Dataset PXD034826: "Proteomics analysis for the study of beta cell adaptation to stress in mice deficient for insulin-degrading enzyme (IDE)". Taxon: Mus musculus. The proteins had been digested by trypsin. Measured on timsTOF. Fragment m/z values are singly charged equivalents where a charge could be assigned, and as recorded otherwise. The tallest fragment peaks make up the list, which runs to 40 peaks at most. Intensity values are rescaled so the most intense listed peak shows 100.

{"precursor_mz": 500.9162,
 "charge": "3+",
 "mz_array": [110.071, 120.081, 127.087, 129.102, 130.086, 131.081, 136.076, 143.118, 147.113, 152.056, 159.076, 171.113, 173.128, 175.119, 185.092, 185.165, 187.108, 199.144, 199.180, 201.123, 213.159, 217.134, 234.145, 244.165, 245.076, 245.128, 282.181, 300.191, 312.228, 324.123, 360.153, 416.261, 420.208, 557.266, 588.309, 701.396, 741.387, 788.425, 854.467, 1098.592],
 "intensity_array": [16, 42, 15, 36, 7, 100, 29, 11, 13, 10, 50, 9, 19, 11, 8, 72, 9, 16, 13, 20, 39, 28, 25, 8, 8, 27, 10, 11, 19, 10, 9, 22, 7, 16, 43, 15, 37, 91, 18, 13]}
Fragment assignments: {"110.071": "immonium H", "120.081": "immonium F", "129.102": "y1-H2O", "130.086": "y1-NH3", "131.081": "a2", "147.113": "y1", "159.076": "b2", "234.145": "y2", "360.153": "int(DPF)", "420.208": "y4", "557.266": "y5", "741.387": "y7", "854.467": "y8", "1098.592": "y10"}
Candidates:
1. SAEDPFIAIHADSK: 99%
Modified residues: none
Calculated monoisotopic mass: 1499.7256 Da
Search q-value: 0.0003